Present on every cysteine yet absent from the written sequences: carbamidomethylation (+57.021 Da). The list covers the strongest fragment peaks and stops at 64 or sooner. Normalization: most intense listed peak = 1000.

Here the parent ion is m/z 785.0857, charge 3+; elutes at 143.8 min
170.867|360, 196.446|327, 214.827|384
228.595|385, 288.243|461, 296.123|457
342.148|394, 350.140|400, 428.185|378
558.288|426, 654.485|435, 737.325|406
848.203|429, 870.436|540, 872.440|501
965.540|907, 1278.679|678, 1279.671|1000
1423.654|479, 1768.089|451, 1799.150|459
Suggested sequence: unidentified
Measured neutral mass: 2352.235 Da

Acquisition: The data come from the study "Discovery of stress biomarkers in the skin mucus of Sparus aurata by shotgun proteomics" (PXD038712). The sample comes from Sparus aurata. Sample details: material: skin mucus; treatment: hypoxia. Peptides were generated by digestion with trypsin. Run on Q Exactive.